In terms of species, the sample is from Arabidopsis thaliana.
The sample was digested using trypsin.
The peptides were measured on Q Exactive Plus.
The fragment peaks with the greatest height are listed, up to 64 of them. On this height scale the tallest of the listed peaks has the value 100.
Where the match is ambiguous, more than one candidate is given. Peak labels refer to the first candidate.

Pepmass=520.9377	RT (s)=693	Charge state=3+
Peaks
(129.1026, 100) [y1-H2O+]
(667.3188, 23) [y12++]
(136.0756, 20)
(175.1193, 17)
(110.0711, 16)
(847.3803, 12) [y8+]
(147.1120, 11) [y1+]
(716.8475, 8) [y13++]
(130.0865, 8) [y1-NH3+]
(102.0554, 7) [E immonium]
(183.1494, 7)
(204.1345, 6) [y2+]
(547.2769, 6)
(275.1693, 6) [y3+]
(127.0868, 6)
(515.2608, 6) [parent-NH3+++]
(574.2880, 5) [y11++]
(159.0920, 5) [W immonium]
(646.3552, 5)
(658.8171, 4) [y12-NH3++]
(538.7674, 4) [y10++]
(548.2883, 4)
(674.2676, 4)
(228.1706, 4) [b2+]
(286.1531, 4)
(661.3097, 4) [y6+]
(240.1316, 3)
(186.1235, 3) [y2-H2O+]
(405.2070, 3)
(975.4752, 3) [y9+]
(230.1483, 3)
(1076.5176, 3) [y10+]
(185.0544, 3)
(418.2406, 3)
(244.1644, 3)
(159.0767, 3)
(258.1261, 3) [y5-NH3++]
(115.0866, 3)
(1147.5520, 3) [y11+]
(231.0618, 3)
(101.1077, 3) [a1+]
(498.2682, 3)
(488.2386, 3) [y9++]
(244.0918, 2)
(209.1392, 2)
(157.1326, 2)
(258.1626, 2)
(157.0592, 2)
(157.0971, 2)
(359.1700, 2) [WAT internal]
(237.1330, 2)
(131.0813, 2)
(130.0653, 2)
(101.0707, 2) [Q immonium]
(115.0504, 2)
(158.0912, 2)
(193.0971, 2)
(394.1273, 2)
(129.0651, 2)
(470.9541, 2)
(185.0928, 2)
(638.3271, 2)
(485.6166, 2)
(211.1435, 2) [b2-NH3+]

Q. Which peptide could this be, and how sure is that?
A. KVWATKGEEQEAGK
How sure: 99%
Lower-ranked matches: none

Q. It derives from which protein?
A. Glutathione S-transferase U19 (GSTU19, Q9ZRW8), residues 112 to 125; it is shared, with other genes numbering 1.